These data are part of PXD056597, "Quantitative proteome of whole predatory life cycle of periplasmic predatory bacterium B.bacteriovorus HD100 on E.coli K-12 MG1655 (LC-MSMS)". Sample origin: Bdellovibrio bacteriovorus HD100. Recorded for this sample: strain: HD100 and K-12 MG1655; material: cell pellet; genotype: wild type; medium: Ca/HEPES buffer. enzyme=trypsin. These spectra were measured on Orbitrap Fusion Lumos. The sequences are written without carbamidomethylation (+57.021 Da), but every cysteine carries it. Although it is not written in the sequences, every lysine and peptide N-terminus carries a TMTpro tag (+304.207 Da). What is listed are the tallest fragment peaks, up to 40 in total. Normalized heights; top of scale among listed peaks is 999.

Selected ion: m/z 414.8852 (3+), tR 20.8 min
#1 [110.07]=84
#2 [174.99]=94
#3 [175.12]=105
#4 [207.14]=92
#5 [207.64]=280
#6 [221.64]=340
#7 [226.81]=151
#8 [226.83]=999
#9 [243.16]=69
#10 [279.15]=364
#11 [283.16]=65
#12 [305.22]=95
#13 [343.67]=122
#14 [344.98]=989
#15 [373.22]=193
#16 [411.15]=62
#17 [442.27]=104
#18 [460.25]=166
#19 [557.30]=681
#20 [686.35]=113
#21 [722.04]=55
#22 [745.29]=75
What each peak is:
110.07  imm. H
175.12  y1
221.64  b1²⁺
279.15  b2²⁺
305.22  intact tag
343.67  b3²⁺
373.22  y3
442.27  b1
460.25  y4
557.30  b2
686.35  b3
Putative peptide: HDEPSPTR (near certain)
Explained intensity: 45%; Cleavages seen: 6 of 7; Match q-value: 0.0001; Protein: Protein nucleotidyltransferase YdiU (ydiU, Q6MM45); Residues: 190-197; Precursor neutral mass: 1241.634 Da; Residues whose order the peaks leave open: P6-T7